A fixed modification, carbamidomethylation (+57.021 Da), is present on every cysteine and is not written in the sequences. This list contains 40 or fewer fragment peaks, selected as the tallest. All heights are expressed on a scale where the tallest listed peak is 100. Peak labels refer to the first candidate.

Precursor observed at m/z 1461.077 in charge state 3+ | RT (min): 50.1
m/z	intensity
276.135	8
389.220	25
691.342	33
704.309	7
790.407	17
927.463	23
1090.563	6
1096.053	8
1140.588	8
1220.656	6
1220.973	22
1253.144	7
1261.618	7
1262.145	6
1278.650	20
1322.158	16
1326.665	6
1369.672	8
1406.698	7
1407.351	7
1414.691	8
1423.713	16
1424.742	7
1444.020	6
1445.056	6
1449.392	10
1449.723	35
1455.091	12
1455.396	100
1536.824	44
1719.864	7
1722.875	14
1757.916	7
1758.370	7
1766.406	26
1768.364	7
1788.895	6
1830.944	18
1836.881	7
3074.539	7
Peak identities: 276.14 [b2] | 389.22 [b3] | 691.34 [y6] | 704.31 [b6-18] | 790.41 [y7] | 927.46 [y8] | 1140.59 [y10] | 1253.14 [b21-17^2] | 1261.62 [b21^2] | 1278.65 [y22^2] | 1326.67 [y12] | 1414.69 [b24-17^2] | 1455.09 [precursor-18^3] | 1455.40 [precursor-17^3] | 1536.82 [y14] | 1722.88 [y16] | 1757.92 [y31-17^2] | 1766.41 [y31^2]
Putative IDs:
  QFLMSDKPLHLEASLDKEIYYHGEPISVNVHVTNNTNK | 0.90
Formula: C195H302N52O61S
Bonds covered: 12 of 37
Source protein: Beta-arrestin-1 (ARRB1, P49407)
Position in protein: 189-226
Protein's organism: Homo sapiens
Precursor neutral mass: 4380.209 Da

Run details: The sample was taken from Homo sapiens. Proteins were digested with trypsin. Peptides were fragmented with HCD.